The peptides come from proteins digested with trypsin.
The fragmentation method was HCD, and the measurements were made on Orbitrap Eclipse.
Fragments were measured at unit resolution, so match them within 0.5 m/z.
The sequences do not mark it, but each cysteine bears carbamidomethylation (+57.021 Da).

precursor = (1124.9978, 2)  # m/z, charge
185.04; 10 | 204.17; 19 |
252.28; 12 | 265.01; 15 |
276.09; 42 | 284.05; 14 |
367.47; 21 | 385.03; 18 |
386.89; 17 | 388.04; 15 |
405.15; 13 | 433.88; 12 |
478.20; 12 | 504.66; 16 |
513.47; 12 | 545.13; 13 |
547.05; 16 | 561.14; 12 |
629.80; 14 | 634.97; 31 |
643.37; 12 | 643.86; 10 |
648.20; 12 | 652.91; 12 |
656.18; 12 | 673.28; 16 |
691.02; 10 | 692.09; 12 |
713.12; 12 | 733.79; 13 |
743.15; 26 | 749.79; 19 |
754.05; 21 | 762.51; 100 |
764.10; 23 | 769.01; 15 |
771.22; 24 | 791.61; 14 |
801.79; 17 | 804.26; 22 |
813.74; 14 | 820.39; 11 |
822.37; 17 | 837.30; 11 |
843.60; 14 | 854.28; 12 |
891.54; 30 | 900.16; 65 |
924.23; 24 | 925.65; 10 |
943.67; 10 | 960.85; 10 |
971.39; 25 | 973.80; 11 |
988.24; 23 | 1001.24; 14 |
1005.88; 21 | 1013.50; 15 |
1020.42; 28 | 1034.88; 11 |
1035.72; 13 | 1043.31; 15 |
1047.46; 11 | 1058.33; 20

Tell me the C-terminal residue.
R, that is, arginine.

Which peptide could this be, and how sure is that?
PGETQEEEANSGEEPFIETR
Confidence: firm
Other possibilities: none

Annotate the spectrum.
y2+ (276.09); b3+ (284.05); b4+ (385.03); y3+ (405.15); a7+ (743.15); y6+ (762.51); b7+ (771.22); y14++ (804.26); y7+ (891.54); b8+ (900.16); b9+ (971.39); y8+ (1020.42)

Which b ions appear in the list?
b3, b4, b7, b8 and b9.

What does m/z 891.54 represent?
At m/z 891.54: y7+, corresponding to the last 7 residues (EPFIETR), charge 1+.